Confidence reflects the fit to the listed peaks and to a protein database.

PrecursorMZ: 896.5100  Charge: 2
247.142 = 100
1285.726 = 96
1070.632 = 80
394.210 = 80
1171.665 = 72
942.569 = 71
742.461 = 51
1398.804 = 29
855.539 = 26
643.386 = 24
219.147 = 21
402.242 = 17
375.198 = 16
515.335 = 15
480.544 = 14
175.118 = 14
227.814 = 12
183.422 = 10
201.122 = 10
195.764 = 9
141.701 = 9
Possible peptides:
  VFFINTQSIVQLVQR (near certain, 99%)
PTMs: none
Formula: C83H134N22O22
Error: +0.6 ppm
Matched intensity: 91%
Cleavages seen: 12 of 14
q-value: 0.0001
Organism: Homo sapiens
Interpreted peaks:
- 247.142: b2
- 1285.726: y11
- 1070.632: y9
- 394.210: b3
- 1171.665: y10
- 942.569: y8
- 742.461: y6
- 1398.804: y12
- 855.539: y7
- 643.386: y5
- 219.147: a2
- 402.242: y3
- 515.335: y4
- 175.118: y1
- 201.122: int(SI)

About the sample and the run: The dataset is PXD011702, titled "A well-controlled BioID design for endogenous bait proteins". The sample comes from Homo sapiens. Sample conditions: strain: HCT116; material: cells; treatment: doxorubicin and biotin; dose: doxorubicin 1 µM; biotin 50 µM; time: 24 h; medium: McCoy's 5A with dialyzed FBS; extract: streptavidin enrichment of biotinylated proteins. Proteolysis: trypsin. MS used: Q Exactive. The software merged each recognised isotope cluster into one peak at charge 1.